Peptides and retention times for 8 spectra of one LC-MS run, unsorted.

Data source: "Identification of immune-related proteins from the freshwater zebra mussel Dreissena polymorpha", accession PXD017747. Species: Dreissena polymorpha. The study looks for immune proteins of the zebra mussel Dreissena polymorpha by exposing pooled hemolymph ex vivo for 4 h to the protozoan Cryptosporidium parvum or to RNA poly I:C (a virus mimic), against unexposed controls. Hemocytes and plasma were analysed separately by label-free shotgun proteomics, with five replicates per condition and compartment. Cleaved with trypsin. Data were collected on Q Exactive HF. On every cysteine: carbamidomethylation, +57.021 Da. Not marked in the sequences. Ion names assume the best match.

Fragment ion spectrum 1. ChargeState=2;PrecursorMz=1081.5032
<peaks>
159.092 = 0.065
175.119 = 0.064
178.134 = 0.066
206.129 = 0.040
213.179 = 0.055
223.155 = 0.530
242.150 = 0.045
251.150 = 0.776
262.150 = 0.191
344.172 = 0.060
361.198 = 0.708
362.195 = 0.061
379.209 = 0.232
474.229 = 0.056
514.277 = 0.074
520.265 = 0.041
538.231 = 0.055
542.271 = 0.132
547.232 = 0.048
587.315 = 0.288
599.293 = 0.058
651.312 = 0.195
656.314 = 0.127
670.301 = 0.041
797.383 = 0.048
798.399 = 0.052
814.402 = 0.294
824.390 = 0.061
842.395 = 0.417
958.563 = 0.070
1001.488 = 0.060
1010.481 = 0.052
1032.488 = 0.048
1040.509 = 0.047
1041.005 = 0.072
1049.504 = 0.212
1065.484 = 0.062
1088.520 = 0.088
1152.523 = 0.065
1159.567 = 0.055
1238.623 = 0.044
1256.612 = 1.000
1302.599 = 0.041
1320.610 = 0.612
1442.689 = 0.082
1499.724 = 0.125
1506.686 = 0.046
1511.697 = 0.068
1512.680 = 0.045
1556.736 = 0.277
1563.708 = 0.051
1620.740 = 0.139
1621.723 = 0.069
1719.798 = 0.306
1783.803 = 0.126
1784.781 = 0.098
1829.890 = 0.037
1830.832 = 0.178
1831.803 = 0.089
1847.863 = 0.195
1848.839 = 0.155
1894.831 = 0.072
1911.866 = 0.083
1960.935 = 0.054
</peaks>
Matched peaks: 159.092 [imm W] | 175.119 [y(1)] | 223.155 [a(2)] | 242.150 [internal LQ] | 251.150 [b(2)] | 262.150 [y(2)] | 361.198 [b(3)-18] | 379.209 [b(3)] | 474.229 [y(4)-64] | 514.277 [a(4)] | 538.231 [y(4)] | 542.271 [b(4)] | 587.315 [y(5)-64] | 599.293 [b(5)] | 651.312 [y(5)] | 656.314 [b(6)] | 814.402 [a(7)] | 824.390 [b(7)-18] | 842.395 [b(7)] | 1001.488 [y(9)-64] | 1010.481 [b(9)] | 1049.504 [parent-64^2] | 1065.484 [y(9)] | 1088.520 [y(10)-64] | 1152.523 [y(10)] | 1159.567 [y(11)-64] | 1256.612 [y(12)-64] | 1302.599 [y(12)-18] | 1320.610 [y(12)] | 1442.689 [y(13)-64] | 1506.686 [y(13)] | 1511.697 [b(14)] | 1556.736 [y(15)-64] | 1563.708 [y(14)] | 1620.740 [y(15)] | 1719.798 [y(16)-64] | 1783.803 [y(16)] | 1847.863 [y(17)-64] | 1894.831 [y(17)-17] | 1911.866 [y(17)] | 1960.935 [y(18)-64]
Rank 1: HLQYGGWPASGEIDIM(ox)ESR
Estimated confidence: 99%
Recorded at 60.4 min

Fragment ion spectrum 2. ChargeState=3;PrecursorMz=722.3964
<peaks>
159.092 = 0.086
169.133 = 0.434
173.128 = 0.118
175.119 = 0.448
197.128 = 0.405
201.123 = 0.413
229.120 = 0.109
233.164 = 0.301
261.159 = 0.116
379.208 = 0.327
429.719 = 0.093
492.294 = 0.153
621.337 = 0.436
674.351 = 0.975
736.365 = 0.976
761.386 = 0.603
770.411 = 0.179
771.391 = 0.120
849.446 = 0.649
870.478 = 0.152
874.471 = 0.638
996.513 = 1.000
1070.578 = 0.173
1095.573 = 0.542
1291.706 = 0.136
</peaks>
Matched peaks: 169.133 [internal PV-28] | 173.128 [a(2)] | 175.119 [y(1)] | 197.128 [internal PV] | 201.123 [b(2)] | 229.120 [internal ID] | 233.164 [internal FI-28] | 261.159 [internal FI] | 379.208 [y(3)] | 492.294 [y(4)] | 621.337 [y(5)] | 674.351 [internal PKGDYL] | 736.365 [y(6)] | 761.386 [b(7)] | 849.446 [y(7)] | 874.471 [b(8)] | 996.513 [y(8)] | 1070.578 [b(10)] | 1095.573 [y(9)] | 1291.706 [y(11)]
Rank 1: LSPKGDYLPVVFIDELGFR
Estimated confidence: 99%
Recorded at 84.2 min

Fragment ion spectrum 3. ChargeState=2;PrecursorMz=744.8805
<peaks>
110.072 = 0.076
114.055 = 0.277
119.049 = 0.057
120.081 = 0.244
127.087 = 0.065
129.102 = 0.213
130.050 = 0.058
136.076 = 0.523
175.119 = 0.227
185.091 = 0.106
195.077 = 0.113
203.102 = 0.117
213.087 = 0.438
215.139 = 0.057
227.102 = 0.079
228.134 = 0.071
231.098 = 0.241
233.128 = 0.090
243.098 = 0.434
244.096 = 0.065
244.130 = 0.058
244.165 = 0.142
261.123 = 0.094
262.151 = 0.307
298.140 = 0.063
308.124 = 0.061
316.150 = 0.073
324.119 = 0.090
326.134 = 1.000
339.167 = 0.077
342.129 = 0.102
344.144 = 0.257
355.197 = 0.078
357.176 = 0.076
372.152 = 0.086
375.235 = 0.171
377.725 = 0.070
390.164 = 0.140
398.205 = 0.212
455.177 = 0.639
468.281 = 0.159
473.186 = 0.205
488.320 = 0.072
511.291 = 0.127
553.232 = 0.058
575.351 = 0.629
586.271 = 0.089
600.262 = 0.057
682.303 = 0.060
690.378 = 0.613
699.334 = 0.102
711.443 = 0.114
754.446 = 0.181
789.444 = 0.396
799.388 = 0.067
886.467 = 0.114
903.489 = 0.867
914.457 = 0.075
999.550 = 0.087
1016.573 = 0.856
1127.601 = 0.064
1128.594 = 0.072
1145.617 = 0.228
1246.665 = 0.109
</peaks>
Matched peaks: 114.055 [b(1)] | 175.119 [y(1)] | 203.102 [internal ET-28] | 213.087 [internal ET-18] | 228.134 [internal LN] | 231.098 [internal ET] | 243.098 [b(2)] | 262.151 [y(2)] | 316.150 [a(3)] | 326.134 [b(3)-18] | 339.167 [internal ELN-18] | 344.144 [b(3)] | 357.176 [internal ELN] | 375.235 [y(3)] | 455.177 [b(4)-18] | 473.186 [b(4)] | 488.320 [y(4)] | 575.351 [y(5)] | 586.271 [b(5)] | 682.303 [b(6)-18] | 690.378 [y(6)] | 789.444 [y(7)] | 799.388 [b(7)] | 886.467 [y(8)-17] | 903.489 [y(8)] | 999.550 [y(9)-17] | 1016.573 [y(9)] | 1127.601 [y(10)-18] | 1128.594 [y(10)-17] | 1145.617 [y(10)] | 1246.665 [y(11)]
Rank 1: (ac)-AETELNVDSLISR
Estimated confidence: 99%
Recorded at 81.3 min

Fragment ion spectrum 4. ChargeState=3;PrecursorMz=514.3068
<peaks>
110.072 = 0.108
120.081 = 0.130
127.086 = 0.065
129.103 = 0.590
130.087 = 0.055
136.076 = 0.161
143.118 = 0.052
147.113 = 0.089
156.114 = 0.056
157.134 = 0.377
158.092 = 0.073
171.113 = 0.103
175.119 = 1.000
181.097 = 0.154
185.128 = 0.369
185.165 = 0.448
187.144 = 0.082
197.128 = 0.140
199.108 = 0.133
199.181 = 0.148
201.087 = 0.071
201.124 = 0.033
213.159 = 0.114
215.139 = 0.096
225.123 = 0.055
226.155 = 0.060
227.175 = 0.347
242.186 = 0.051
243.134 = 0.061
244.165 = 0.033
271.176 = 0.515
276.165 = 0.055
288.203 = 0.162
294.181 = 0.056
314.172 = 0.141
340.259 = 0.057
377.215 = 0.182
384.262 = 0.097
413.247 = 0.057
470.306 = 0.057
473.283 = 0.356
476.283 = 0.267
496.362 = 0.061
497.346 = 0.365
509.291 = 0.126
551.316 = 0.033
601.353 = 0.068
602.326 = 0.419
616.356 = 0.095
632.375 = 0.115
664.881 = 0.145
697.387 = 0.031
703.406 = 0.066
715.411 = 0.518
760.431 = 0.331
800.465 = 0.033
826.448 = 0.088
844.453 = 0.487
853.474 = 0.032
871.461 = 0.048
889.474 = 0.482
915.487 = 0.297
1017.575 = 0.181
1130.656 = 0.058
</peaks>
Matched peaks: 158.092 [y(1)-17] | 175.119 [y(1)] | 185.165 [a(2)] | 213.159 [b(2)] | 276.165 [y(2)] | 377.215 [y(3)] | 476.283 [y(4)] | 509.291 [y(10)^2] | 616.356 [y(12)^2] | 632.375 [y(6)] | 664.881 [y(13)^2] | 703.406 [y(7)] | 760.431 [y(8)] | 871.461 [y(9)-18] | 889.474 [y(9)] | 1017.575 [y(10)] | 1130.656 [y(11)]
Rank 1: IVPTLKEGAGVVTTR
Estimated confidence: 99%
Looks chimeric with: LAELEGQLR (2+), giving 185.128 [b(2)] | 288.203 [y(2)] | 314.172 [b(3)] | 473.283 [y(4)] | 602.326 [y(5)] | 715.411 [y(6)] | 844.453 [y(7)] | 915.487 [y(8)]
Recorded at 43.1 min

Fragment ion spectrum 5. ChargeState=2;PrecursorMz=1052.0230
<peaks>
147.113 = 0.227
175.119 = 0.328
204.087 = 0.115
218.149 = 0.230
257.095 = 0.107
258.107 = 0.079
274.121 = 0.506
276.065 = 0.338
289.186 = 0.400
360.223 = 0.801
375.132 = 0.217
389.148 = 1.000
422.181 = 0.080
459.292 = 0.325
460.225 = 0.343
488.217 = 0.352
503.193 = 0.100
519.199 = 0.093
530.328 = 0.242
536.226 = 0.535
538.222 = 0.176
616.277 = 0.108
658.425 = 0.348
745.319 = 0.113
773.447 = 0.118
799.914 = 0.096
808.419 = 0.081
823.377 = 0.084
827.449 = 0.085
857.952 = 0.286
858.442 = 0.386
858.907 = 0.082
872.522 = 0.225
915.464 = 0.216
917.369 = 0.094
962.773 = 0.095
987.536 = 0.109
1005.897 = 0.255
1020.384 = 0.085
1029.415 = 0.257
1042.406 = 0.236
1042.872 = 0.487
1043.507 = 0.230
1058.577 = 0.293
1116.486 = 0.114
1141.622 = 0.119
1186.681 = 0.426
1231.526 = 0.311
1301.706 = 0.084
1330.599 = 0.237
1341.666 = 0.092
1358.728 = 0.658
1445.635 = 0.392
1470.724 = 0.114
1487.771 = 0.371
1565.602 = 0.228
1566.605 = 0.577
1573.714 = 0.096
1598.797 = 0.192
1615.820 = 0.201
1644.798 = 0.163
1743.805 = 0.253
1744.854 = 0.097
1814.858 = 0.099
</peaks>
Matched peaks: 147.113 [y(1)] | 218.149 [y(2)] | 258.107 [internal QE] | 274.121 [b(2)] | 276.065 [internal CD] | 289.186 [y(3)] | 360.223 [y(4)] | 375.132 [internal CDV] | 389.148 [b(3)] | 459.292 [y(5)] | 460.225 [a(4)] | 488.217 [b(4)] | 503.193 [internal CDVQ] | 530.328 [y(6)] | 616.277 [b(5)] | 658.425 [y(7)] | 745.319 [b(6)] | 773.447 [y(8)] | 799.914 [y(16)-17^2] | 808.419 [y(16)^2] | 857.952 [y(17)^2] | 872.522 [y(9)] | 915.464 [y(18)^2] | 917.369 [b(8)] | 987.536 [y(10)] | 1043.507 [parent-17^2] | 1058.577 [y(11)] | 1116.486 [b(10)] | 1186.681 [y(12)] | 1231.526 [b(11)] | 1301.706 [y(13)] | 1330.599 [b(12)] | 1358.728 [y(14)] | 1445.635 [b(13)] | 1487.771 [y(15)] | 1573.714 [b(14)] | 1598.797 [y(16)-17] | 1615.820 [y(16)] | 1743.805 [b(16)] | 1814.858 [b(17)]
Rank 1: ICDVQEGDKADVDKAVAAAK
Estimated confidence: 99%
Recorded at 35.9 min

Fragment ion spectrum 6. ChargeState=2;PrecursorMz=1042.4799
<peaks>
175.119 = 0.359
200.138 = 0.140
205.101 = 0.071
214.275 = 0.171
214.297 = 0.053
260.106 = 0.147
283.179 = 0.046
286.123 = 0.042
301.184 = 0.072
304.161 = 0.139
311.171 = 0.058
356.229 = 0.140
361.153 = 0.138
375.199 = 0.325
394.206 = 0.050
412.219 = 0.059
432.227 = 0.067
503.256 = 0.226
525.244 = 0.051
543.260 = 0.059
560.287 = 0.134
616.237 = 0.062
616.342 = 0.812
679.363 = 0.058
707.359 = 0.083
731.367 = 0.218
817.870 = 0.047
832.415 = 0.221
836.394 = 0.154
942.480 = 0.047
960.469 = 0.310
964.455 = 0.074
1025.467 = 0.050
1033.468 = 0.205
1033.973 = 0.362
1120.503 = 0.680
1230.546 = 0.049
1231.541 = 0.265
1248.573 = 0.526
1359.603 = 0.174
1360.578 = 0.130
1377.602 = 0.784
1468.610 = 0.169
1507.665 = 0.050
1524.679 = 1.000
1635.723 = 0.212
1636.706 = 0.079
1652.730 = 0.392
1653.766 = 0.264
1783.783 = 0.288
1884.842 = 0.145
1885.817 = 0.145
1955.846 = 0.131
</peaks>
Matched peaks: 175.119 [y(1)] | 200.138 [b(2)] | 260.106 [internal MQ] | 283.179 [b(3)-18] | 301.184 [b(3)] | 304.161 [y(2)] | 361.153 [internal TMQ] | 375.199 [y(3)] | 432.227 [b(4)] | 503.256 [y(4)] | 543.260 [b(5)-17] | 560.287 [b(5)] | 616.342 [y(5)] | 679.363 [a(6)] | 707.359 [b(6)] | 731.367 [y(6)] | 817.870 [y(13)-18^2] | 832.415 [y(7)] | 836.394 [b(7)] | 960.469 [y(8)] | 964.455 [b(8)] | 1033.468 [parent-18^2] | 1033.973 [parent-17^2] | 1120.503 [y(9)] | 1230.546 [y(10)-18] | 1231.541 [y(10)-17] | 1248.573 [y(10)] | 1359.603 [y(11)-18] | 1360.578 [y(11)-17] | 1377.602 [y(11)] | 1468.610 [b(12)] | 1507.665 [y(12)-17] | 1524.679 [y(12)] | 1635.723 [y(13)-17] | 1652.730 [y(13)] | 1783.783 [y(14)] | 1884.842 [y(15)] | 1955.846 [y(16)]
Rank 1: KATMQFEQCQTDLQAER
Estimated confidence: 99%
Recorded at 38.8 min

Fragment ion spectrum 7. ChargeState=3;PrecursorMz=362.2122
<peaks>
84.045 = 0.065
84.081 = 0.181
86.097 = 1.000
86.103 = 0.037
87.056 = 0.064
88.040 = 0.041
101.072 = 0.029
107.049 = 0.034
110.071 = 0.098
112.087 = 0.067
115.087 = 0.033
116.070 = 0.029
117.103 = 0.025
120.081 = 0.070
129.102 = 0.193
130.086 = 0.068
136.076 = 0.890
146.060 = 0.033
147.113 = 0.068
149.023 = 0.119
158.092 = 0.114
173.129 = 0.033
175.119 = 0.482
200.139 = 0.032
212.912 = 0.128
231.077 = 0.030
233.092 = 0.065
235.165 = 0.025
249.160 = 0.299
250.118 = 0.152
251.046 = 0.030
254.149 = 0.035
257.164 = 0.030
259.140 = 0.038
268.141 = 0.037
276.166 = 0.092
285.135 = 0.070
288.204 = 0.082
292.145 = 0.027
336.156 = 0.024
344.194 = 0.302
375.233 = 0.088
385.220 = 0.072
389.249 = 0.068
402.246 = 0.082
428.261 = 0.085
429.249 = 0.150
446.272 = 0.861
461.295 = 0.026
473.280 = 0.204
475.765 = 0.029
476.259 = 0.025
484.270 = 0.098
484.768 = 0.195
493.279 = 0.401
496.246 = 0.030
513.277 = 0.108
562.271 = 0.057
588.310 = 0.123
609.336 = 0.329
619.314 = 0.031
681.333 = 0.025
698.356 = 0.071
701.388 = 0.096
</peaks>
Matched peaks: 84.045 [imm Q-17] | 86.097 [imm L/I] | 87.056 [imm N] | 88.040 [imm D] | 101.072 [imm Q] | 112.087 [imm R-17] | 158.092 [y(1)-17] | 175.119 [y(1)] | 200.139 [a(2)] | 249.160 [b(4)^2] | 288.204 [y(2)] | 385.220 [y(3)-17] | 402.246 [y(3)] | 429.249 [y(7)^2] | 473.280 [y(4)] | 484.270 [y(8)-18^2] | 484.768 [y(8)-17^2] | 493.279 [y(8)^2] | 513.277 [internal QRLD] | 588.310 [y(5)] | 701.388 [y(6)]
Rank 1: VQRLDANIR
Estimated confidence: 99%
Recorded at 25.6 min

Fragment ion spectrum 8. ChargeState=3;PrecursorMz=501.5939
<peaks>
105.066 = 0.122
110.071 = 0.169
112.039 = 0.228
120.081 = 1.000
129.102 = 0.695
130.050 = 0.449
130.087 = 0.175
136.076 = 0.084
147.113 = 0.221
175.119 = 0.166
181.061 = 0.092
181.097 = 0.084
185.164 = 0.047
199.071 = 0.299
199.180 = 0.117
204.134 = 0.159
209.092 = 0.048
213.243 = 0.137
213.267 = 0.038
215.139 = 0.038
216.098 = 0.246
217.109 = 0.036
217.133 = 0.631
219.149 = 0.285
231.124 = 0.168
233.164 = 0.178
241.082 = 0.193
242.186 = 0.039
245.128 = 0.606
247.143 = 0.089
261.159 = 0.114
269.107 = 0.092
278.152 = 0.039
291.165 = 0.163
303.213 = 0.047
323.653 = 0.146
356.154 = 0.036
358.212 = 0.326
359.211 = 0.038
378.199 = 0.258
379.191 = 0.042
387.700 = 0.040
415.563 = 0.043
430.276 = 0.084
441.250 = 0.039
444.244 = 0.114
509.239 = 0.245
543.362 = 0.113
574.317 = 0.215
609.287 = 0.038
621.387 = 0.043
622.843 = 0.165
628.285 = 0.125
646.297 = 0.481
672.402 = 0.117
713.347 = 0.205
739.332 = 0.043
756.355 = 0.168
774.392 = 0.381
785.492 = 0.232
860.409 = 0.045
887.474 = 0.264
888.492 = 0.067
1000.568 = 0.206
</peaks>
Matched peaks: 110.071 [imm H] | 120.081 [imm F] | 129.102 [y(1)-18] | 130.050 [b(1)] | 130.087 [y(1)-17] | 147.113 [y(1)] | 204.134 [y(2)] | 217.133 [internal PF-28] | 233.164 [internal FL-28] | 241.082 [b(2)-18] | 242.186 [internal IK] | 245.128 [internal PF] | 261.159 [internal FL] | 269.107 [internal HM] | 291.165 [y(3)] | 323.653 [y(6)^2] | 358.212 [internal PFL] | 378.199 [y(4)] | 387.700 [y(7)^2] | 415.563 [y(11)^3] | 444.244 [y(8)^2] | 509.239 [y(5)] | 574.317 [y(10)^2] | 622.843 [y(11)^2] | 628.285 [y(6)-18] | 646.297 [y(6)] | 774.392 [y(7)] | 887.474 [y(8)] | 1000.568 [y(9)]
Rank 1: (ac)-SEPFLIKHMSSGK
Estimated confidence: 99%
Recorded at 50.5 min